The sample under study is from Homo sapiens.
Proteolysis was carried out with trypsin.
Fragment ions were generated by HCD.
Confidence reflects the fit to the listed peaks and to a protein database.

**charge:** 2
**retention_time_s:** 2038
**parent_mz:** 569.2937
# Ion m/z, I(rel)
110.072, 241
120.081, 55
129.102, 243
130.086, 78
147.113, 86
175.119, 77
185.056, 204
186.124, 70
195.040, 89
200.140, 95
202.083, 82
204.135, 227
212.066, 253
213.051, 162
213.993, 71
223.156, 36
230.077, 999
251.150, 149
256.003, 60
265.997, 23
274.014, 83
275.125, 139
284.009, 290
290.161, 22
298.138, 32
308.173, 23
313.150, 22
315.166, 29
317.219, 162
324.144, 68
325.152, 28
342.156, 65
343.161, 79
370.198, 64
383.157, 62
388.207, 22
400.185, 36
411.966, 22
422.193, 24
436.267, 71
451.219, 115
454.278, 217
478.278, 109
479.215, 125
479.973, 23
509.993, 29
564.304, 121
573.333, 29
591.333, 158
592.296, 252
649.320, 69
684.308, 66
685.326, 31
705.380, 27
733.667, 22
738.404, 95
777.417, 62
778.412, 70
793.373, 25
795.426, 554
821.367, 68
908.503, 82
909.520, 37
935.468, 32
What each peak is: 147.113: y1 +K | 204.135: y2 +G | 317.219: y3 +L | 454.278: y4 +H | 591.333: y5 +H | 738.404: y6 +F | 795.426: y7 +G | 908.503: y8 +I | 230.077: b2 +DN | 343.161: b3 +I | 400.185: b4 +G | 684.308: b6 +FH | 821.367: b7 +H | 129.102: y1-H2O | 130.086: y1-NH3 | 186.124: y2-H2O | 436.267: y4-H2O | 212.066: b2-H2O | 213.051: b2-NH3 | 325.152: b3-H2O | 383.157: b4-NH3 | 202.083: a2 | 315.166: a3 | 793.373: a7 | 223.156: int. HL-CO | 251.150: int. HL | 275.125: int. HH | 308.173: int. HLG | 342.156: int. GFH | 388.207: int. HHL | 422.193: int. FHH | 479.215: int. GFHH | 110.072: imm H | 120.081: imm F
Candidate sequences:
* DNIGFHHLGK (high)
Mods: none; Elemental formula: C51H76N16O14; Calculated monoisotopic mass: 1136.5727 Da; Error: +0.1 ppm; Share of listed intensity explained: 68%; Protein: Matrix extracellular phosphoglycoprotein (MEPE, Q9NQ76); Position in protein: 43-52; Measured neutral mass: 1136.573 Da; Order not fixed by the main ion series: D1-N2